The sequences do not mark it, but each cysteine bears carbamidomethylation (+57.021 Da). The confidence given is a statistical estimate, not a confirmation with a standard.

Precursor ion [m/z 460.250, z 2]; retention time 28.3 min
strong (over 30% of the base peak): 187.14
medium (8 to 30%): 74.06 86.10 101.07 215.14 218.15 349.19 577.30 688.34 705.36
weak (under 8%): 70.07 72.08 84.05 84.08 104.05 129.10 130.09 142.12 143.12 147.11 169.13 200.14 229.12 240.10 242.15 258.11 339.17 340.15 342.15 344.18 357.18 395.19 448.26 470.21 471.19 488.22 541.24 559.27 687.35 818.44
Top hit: TLQEVMAK, very strong
Elemental formula: C39H70N10O13S
Calculated mass: 918.4845 Da
Backbone bonds with an ion: 7 of 7
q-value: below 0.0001
Residues whose order the peaks leave open: none
Identified fragments: 147.11 y1+; 218.15 y2+; 349.19 y3+; 448.26 y4+; 577.30 y5+; 705.36 y6+; 818.44 y7+; 215.14 b2+; 129.10 y1-H2O+; 130.09 y1-NH3+; 200.14 y2-H2O+; 687.35 y6-H2O+; 688.34 y6-NH3+; 344.18 y6-H2O++; 74.06 a1+; 187.14 a2+; 229.12 int EV; 240.10 int QE-H2O; 242.15 int LQ; 258.11 int QE; 339.17 int QEV-H2O; 357.18 int QEV; 488.22 int QEVM; 72.08 imm V; 84.05 imm E-H2O; 84.08 imm K-NH3; 86.10 imm L/I; 101.07 imm Q; 104.05 imm M

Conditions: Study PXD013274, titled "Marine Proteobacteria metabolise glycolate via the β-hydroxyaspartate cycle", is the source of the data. The sample comes from Paracoccus denitrificans PD1222. Sample details: strain: PD1222; material: cells; time: mid-exponential phase; extract: SDS lysate, tryptic peptides (SP3). Protease for the digest: trypsin. Mass spectrometer used: Q Exactive.